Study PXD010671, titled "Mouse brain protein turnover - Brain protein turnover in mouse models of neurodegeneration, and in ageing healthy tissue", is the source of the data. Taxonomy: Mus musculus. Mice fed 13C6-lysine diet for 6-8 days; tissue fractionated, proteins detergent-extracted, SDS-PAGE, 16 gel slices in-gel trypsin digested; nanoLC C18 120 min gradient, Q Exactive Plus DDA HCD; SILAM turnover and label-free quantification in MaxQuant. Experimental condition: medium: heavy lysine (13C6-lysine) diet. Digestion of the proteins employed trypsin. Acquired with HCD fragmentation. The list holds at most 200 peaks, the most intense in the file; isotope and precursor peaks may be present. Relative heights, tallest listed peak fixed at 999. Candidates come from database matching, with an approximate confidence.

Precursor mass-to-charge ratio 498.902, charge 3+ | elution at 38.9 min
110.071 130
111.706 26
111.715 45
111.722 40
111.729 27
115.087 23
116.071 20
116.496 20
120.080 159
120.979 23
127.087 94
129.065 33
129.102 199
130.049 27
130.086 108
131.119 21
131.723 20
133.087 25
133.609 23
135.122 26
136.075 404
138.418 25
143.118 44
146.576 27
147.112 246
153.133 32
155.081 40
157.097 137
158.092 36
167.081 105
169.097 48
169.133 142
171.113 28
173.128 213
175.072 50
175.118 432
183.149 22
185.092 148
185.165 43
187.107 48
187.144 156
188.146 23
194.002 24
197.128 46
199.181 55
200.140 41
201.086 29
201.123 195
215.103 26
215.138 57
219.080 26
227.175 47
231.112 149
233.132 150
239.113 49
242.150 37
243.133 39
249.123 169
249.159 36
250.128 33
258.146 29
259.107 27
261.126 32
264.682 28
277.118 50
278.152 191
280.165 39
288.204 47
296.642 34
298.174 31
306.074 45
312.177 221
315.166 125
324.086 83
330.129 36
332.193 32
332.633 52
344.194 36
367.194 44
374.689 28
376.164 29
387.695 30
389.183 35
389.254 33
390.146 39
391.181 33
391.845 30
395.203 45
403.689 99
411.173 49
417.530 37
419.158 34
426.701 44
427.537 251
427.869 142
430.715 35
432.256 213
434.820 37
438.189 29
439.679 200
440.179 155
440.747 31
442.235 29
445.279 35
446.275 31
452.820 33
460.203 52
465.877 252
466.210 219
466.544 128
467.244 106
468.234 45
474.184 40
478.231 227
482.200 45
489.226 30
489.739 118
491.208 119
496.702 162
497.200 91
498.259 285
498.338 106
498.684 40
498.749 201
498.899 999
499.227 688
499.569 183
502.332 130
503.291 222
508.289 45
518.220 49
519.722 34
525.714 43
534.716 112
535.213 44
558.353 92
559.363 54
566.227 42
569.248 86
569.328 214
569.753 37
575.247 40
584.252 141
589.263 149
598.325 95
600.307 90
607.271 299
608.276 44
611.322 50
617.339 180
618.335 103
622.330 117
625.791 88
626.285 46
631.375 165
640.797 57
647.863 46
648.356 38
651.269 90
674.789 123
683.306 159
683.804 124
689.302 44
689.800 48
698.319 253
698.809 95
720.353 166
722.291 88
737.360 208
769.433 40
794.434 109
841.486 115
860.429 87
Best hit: VDIVSPGGDNAGSLR + a calcium ion in place of two protons (+37.947 Da) (site open)
Conf.: high
From protein: G protein-regulated inducer of neurite outgrowth 1 (Gprin1, Q3UNH4)
Observed mass: 1493.684 Da
Explained peaks: 158.092 y1-17 | 175.118 y1 | 187.107 a2 | 215.103 b2 | 288.204 y2 | 427.537 y13(3+) | 427.869 y13(3+) 13C | 432.256 y4 | 465.877 y14(3+) | 466.210 y14(3+) 13C | 466.544 y14(3+) 13C2 | 482.200 y10-18(2+) | 491.208 y10(2+) | 498.899 p(3+) | 503.291 y5 | 525.714 y11-18(2+) | 534.716 y11(2+) | 535.213 y11(2+) 13C | 575.247 y12-18(2+) | 584.252 y12(2+) | 600.307 y6-17 | 617.339 y6 | 640.797 y13(2+) | 689.302 y14-18(2+) | 689.800 y14-17(2+) | 698.319 y14(2+)